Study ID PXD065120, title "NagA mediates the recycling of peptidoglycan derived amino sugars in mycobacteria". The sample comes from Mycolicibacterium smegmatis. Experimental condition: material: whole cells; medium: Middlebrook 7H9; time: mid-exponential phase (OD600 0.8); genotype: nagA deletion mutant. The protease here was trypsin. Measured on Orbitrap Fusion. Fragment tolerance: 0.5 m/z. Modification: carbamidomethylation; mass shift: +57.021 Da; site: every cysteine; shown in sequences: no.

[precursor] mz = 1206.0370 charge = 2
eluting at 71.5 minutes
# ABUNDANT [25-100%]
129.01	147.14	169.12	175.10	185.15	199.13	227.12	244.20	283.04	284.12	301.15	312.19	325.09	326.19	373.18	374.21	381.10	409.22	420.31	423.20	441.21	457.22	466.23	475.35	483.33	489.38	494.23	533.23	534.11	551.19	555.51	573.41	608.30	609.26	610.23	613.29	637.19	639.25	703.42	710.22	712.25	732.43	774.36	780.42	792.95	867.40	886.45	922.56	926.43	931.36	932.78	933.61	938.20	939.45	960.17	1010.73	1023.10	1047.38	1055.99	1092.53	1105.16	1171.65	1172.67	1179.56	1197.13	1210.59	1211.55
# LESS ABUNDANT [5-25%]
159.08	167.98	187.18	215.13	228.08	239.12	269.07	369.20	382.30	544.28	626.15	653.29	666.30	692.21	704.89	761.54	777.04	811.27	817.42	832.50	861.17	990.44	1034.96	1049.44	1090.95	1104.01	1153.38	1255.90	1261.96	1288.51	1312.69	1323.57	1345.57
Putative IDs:
* QGDPLDTETMIGSQASNDQFEK	0.99
Modified residues: none; Theoretical neutral mass: 2410.0594 Da; Share of listed intensity explained: 25%; Backbone bonds with an ion: 10 of 21; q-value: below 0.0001; Organism: Mycolicibacterium smegmatis; Precursor neutral mass: 2410.059 Da; Stretches of unproven order: Q1-D3, P4-M10, G12-S13, Q14-A15, F20-E21
Peak annotations: 1210.59 y11 | 867.40 y7 | 147.14 y1 | 1211.55 y11 13C | 1197.13 precursor-H2O^2 | 494.23 b5-NH3 | 301.15 b3 | 609.26 b6-NH3 | 608.30 b6-H2O | 283.04 b3-H2O | 483.33 a5 | 551.19 y4 | 1055.99 y19^2 | 780.42 y6 | 423.20 y3 | 169.12 b2-NH3 | 666.30 y5 | 1049.44 y9-NH3 | 1323.57 y12 | 1345.57 b13